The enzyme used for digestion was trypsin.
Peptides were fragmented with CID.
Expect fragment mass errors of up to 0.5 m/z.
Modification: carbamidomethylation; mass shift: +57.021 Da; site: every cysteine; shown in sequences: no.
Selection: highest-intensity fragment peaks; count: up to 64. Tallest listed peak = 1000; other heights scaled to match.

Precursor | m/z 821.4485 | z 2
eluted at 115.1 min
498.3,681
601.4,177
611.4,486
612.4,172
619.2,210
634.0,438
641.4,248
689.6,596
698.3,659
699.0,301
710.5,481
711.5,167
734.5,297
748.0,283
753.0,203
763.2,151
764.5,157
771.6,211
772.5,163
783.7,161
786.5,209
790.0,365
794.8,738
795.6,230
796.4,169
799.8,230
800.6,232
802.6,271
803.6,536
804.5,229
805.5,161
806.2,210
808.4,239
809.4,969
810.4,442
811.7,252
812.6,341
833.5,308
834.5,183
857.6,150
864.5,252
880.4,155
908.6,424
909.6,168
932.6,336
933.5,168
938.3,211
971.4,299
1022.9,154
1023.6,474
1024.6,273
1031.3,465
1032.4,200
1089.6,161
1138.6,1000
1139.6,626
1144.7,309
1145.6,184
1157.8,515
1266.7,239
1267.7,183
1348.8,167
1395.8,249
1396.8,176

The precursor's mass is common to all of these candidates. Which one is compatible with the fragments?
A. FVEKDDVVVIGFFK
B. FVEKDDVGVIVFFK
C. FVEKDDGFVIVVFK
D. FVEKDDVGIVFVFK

Final answer: A, FVEKDDVVVIGFFK. b and y ions matched to peaks: 20 for A, 14 for B, 12 for C and 13 for D.

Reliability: very strong
Peak labels: 498.3 = y4, 611.4 = y5, 710.5 = y6, 809.4 = y7, 908.6 = y8, 1023.6 = y9, 1138.6 = y10, 1266.7 = y11, 634.0 = y11²⁺, 1395.8 = y12, 748.0 = y13²⁺, 734.5 = b6, 833.5 = b7, 932.6 = b8, 1144.7 = b10, 1348.8 = b12, 601.4 = b5-H2O, 812.6 = precursor-H2O²⁺, 612.4 = y5 isotope, 711.5 = y6 isotope, 810.4 = y7 isotope, 834.5 = b7 isotope, 909.6 = y8 isotope, 933.5 = b8 isotope, 1024.6 = y9 isotope, 1139.6 = y10 isotope, 1145.6 = b10 isotope, 1267.7 = y11 isotope, 1396.8 = y12 isotope